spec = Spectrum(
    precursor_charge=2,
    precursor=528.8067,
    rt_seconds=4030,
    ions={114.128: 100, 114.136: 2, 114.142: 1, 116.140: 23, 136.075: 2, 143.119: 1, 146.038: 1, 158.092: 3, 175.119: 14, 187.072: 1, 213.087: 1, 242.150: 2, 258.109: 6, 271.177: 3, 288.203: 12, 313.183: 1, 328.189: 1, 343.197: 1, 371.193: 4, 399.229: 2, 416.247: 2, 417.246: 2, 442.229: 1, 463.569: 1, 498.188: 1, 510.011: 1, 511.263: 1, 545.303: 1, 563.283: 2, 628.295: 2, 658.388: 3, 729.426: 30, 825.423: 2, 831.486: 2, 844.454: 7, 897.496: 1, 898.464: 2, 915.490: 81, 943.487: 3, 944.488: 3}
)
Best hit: (+28.03)-LADALQELR
How sure: high
Runners-up: nothing close
PTMs: dimethylation on the N-terminus | Elemental formula: C46H81N13O15 | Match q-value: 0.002 | Protein: Prelamin-A/C (Lmna, P48678) | Residues: 241-249 | Species: Mus musculus
What each peak is: 114.128 (a1), 915.490 (y8), 729.426 (y6), 175.119 (y1), 288.203 (y2), 844.454 (y7), 258.109 (internal-QE), 371.193 (internal-LQE), 271.177 (y2-NH3), 658.388 (y5), 158.092 (y1-NH3), 417.246 (y3), 399.229 (b4), 898.464 (y8-NH3), 242.150 (internal-LQ), 442.229 (internal-ALQE), 545.303 (y4), 328.189 (b3), 187.072 (internal-AD)

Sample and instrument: The sample was prepared from Mus musculus. Conditions of this sample: strain: C57BL/6; material: primary cortical neurons (embryonic, 7 days in vitro); medium: neurobasal medium with B27; extract: N-terminal peptide enrichment (TAILS); fraction: fraction 1. Cleaved with trypsin. Instrument: LTQ Orbitrap, HCD.